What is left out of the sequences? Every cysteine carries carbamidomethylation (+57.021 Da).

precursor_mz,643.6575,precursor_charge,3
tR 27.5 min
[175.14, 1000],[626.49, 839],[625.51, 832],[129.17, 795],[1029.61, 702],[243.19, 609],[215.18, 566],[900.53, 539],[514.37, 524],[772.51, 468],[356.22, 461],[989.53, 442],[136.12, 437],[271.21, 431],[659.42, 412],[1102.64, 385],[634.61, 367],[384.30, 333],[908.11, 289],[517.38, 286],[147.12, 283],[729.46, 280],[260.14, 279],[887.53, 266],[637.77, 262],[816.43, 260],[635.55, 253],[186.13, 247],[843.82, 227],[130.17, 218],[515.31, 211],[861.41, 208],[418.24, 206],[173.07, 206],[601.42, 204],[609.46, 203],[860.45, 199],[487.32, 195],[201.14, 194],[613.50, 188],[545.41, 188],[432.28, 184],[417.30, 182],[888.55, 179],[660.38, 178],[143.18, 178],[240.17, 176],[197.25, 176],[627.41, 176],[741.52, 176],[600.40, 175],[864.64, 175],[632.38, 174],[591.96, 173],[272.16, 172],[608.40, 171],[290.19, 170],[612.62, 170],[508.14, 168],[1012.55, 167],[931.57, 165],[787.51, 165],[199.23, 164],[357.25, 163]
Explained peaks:
y1: 147.12
y4: 517.38
y5: 632.38
y6: 729.46
y7: 816.43
y8: 887.53
y13 2+: 787.51
y15 2+: 900.53
b2: 243.19
b3: 356.22
b5: 613.50
y1-H2O: 129.17
b7-H2O: 861.41
b10-H2O 2+: 591.96
a2: 215.18
prec-H2O 3+: 637.77
immonium Y: 136.12
b3 isotope: 357.25
y8 isotope: 888.55
Candidate peptides:
1. ELLEKEHYASPDIQEK	confident, 99%
Modified residues: none; Formula: C85H133N21O30; Explained intensity: 32%; Cleavages seen: 10 of 15; Organism: Exaiptasia diaphana; Measured neutral mass: 1927.951 Da

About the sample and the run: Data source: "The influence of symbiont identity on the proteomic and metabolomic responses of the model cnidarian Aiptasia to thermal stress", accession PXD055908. Species sampled: Exaiptasia diaphana. Experimental condition: material: host tissue fraction (symbionts removed). Proteins were proteolysed with trypsin. Fragmentation was carried out by HCD, with Orbitrap Fusion Lumos as the instrument. The fragment scans are low resolution (about ±0.5 m/z).